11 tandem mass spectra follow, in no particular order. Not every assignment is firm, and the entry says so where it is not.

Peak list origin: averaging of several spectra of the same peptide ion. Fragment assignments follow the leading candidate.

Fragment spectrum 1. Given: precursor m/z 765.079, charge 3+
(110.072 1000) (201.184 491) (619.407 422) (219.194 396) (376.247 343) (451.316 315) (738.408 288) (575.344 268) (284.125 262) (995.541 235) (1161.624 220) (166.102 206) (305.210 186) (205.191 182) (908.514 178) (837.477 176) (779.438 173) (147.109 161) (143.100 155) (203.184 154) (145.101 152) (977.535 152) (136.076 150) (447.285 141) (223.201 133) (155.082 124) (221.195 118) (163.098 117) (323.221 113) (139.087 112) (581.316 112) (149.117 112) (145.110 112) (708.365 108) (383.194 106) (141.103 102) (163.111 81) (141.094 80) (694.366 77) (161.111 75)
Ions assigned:
y1	451.316
y3	619.407
y4	779.438
y8	1161.624
y8^2	581.316
b1	376.247
b2	447.285
b3	575.344
b4	738.408
b5	837.477
b6	908.514
b7	995.541
b11^2	708.365
b7-H2O	977.535
int PG	155.082
int PGE	284.125
int PGEV	383.194
H immonium	110.072
Y immonium	136.076
whole tag	305.210
Peptide: (itraq8)-AAQYVASHPGEVC(cam)PAK(itraq8)
Confidence in the match: 0.99
Residues whose order the peaks leave open: P9-E11, P14-A15

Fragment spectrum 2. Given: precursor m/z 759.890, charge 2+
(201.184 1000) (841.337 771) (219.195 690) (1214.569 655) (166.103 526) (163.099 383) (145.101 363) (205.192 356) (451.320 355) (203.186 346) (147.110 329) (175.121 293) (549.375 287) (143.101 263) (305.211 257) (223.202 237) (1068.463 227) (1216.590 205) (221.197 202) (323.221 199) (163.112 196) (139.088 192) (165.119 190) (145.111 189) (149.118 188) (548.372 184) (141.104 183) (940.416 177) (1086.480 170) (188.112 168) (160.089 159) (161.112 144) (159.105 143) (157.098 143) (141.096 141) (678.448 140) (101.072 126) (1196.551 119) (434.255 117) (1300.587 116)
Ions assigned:
y1	451.320
y3	678.448
b4	841.337
b6	1068.463
Q immonium	101.072
whole tag	305.211
Peptide: (itraq8)-C(pyrocam)DYDVQK(itraq8)
Confidence in the match: 0.90
Residues whose order the peaks leave open: C1-D4, V5-Q6

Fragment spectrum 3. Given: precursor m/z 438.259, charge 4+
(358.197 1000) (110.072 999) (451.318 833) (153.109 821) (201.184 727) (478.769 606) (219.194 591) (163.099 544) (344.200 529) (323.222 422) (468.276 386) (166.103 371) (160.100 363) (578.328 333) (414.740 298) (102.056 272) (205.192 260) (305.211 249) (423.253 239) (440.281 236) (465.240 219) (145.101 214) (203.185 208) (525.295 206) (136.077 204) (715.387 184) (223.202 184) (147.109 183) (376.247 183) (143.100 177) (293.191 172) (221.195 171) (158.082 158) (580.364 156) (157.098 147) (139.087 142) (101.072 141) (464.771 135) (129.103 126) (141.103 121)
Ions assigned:
y1	451.318
y2	580.364
b1	465.240
b2	578.328
b3	715.387
b3^2	358.197
b4^2	414.740
b5^2	478.769
Q immonium	101.072
E immonium	102.056
H immonium	110.072
whole tag	305.211
Peptide: (itraq8)-C(cam)LHLQLTEK(itraq8)
Confidence in the match: 0.99
Residues whose order the peaks leave open: L6-T7

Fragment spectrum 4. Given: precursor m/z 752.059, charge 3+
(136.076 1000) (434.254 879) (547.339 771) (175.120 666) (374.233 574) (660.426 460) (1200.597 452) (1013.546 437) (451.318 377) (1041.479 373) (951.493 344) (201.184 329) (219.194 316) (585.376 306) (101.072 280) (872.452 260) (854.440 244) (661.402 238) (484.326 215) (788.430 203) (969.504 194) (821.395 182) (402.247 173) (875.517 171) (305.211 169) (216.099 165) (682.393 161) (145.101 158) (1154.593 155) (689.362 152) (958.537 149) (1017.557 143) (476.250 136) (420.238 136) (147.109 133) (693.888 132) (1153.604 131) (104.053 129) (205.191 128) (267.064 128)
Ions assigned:
y1	175.120
y3	402.247
y6	689.362
y7	788.430
y9	958.537
b5	821.395
b7	1041.479
Y immonium	136.076
whole tag	305.211
Peptide: (itraq8)-ANDTDYGLAAGIVTADLNR
Confidence in the match: 0.90
Residues whose order the peaks leave open: A1-D5, Y6-G7, L8-A10, G11-I12, T14-D16, L17-N18

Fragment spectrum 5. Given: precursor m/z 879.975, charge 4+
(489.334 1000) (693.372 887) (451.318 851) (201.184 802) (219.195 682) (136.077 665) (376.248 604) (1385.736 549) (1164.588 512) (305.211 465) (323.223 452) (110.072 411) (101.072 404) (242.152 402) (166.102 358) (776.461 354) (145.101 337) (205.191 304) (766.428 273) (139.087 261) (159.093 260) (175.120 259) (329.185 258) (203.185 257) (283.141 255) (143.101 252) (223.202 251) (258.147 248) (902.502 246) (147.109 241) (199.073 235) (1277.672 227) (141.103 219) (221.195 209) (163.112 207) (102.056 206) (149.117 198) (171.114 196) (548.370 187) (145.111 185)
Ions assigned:
y1	451.318
y5	902.502
y10	1385.736
y10^2	693.372
b1	376.248
b2	489.334
b9	1164.588
b10	1277.672
int GLA	242.152
int ISG	258.147
int SGLA	329.185
Q immonium	101.072
E immonium	102.056
H immonium	110.072
Y immonium	136.077
whole tag	305.211
Peptide: (itraq8)-ALPGYGDGEIQATISGLALPGETVADQHK(itraq8)
Confidence in the match: 0.90
Residues whose order the peaks leave open: P3-E9, Q11-L19, P20-V24, A25-H28

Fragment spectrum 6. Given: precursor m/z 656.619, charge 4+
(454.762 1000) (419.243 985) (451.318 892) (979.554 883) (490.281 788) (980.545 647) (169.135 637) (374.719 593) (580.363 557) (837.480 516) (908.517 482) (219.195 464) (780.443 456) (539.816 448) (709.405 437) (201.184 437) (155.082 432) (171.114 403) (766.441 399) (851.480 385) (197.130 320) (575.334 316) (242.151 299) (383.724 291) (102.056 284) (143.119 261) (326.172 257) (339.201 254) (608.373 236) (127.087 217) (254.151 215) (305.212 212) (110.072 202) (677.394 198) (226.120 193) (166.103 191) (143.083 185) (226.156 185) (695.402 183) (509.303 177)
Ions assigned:
y1	451.318
y2	580.363
y3	709.405
y4	780.443
y5	851.480
b2	509.303
b3	608.373
b4	695.402
b5	766.441
b6	837.480
b7	908.517
b8	979.554
b4-H2O	677.394
int GP-CO	127.087
int AA	143.083
int AV-CO	143.119
int GP	155.082
int PV-CO	169.135
int AV	171.114
int PV	197.130
int AGP	226.120
int AAV	242.151
int GPV	254.151
int PVE	326.172
E immonium	102.056
whole tag	305.212
b8+i	980.545
Peptide: (itraq8)-FGVSAAAAVAVAAGPVEAAEEK(itraq8)
Confidence in the match: 0.99
Residues whose order the peaks leave open: F1-G2, V9-E17

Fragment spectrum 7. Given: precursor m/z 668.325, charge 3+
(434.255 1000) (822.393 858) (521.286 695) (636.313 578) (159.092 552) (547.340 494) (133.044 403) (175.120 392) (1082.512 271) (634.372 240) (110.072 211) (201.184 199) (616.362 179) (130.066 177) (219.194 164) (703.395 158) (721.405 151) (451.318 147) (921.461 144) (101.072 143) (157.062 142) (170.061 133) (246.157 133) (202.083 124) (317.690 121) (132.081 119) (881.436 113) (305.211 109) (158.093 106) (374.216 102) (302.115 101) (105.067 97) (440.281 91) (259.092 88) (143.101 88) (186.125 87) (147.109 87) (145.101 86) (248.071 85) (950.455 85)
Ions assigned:
y1	175.120
y2	246.157
y3	374.216
y4	521.286
y5	636.313
y6	822.393
y7	921.461
b1	434.255
b2	547.340
b3	634.372
b4	721.405
b5	881.436
b7	1082.512
y1-NH3	158.093
b3-H2O	616.362
b4-H2O	703.395
b6-H2O	950.455
int SN	202.083
int SC(cam)	248.071
int WD	302.115
Q immonium	101.072
C(cam) immonium	133.044
W immonium	159.092
whole tag	305.211
Peptide: (itraq8)-EISSC(cam)SNVWDFQAR
Confidence in the match: 0.99
Residues whose order the peaks leave open: S6-N7

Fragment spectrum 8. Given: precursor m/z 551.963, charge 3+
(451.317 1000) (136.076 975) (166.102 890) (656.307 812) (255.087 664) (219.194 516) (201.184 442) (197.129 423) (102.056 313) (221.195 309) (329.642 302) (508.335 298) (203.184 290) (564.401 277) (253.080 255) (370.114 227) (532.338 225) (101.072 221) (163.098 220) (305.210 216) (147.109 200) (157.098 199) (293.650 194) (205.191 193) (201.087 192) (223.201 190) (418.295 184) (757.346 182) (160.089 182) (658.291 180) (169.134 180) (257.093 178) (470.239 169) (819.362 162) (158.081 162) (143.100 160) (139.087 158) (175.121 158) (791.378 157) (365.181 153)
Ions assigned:
y1	175.121
b1	418.295
b2	532.338
Q immonium	101.072
whole tag	305.210
Peptide: (itraq8)-INLLDDN(deam)QFTR
Confidence in the match: 0.85
Other contenders: (itraq8)-IN(deam)LLDDNQFTR (0.05)
The fragments leave the site open.
Residues whose order the peaks leave open: L3-T10

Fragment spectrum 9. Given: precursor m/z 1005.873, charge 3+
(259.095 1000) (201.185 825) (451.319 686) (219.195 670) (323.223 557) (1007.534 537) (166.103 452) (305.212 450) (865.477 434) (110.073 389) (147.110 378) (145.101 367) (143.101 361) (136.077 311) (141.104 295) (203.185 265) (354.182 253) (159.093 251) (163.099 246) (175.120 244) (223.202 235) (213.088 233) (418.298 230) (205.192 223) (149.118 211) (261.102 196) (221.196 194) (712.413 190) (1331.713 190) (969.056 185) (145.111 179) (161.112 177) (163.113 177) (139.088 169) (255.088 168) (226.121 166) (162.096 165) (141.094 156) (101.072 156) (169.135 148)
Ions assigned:
y1	451.319
y4	712.413
b5	865.477
b9	1331.713
Q immonium	101.072
Y immonium	136.077
W immonium	159.093
whole tag	305.212
Peptide: (itraq8)-EFGVQPQQLPDYWGLAGISSSK(itraq8)
Confidence in the match: 0.60

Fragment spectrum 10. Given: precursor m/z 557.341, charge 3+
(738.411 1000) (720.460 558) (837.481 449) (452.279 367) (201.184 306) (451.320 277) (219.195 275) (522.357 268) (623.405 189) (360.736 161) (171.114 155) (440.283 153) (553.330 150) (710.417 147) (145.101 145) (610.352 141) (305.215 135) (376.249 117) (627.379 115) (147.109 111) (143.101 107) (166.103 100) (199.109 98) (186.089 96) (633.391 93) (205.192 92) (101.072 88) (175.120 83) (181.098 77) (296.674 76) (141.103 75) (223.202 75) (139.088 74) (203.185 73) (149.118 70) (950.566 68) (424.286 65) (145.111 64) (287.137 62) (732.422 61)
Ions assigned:
y1	451.320
y2	522.357
y3	623.405
y4	720.460
y4^2	360.736
b1	452.279
b2	553.330
b3	610.352
b4	738.411
b5	837.481
b6	950.566
a1	424.286
a4	710.417
int PT-CO	171.114
int PT-H2O	181.098
int GQ	186.089
int PT	199.109
int TGQ	287.137
Q immonium	101.072
whole tag	305.215
Peptide: (itraq8)-FTGQVLPTAK(itraq8)
Confidence in the match: 0.99
Residues whose order the peaks leave open: none

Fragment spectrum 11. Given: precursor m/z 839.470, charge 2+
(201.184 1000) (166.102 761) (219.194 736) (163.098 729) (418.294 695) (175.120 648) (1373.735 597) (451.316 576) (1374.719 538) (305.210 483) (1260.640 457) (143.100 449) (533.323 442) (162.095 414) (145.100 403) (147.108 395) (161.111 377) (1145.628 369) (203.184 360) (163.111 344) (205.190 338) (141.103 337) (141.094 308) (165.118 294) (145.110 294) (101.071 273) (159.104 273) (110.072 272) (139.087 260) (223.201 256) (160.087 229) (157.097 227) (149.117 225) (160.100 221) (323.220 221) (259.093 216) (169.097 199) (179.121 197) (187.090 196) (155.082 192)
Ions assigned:
y1	175.120
y10	1145.628
y11	1260.640
b1	418.294
b2	533.323
Q immonium	101.071
whole tag	305.210
Peptide: (itraq8)-IDQTEEILGVTR
Confidence in the match: 0.90
Residues whose order the peaks leave open: Q3-T11

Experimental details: The sample was obtained from Escherichia coli. The data were collected using HCD fragmentation.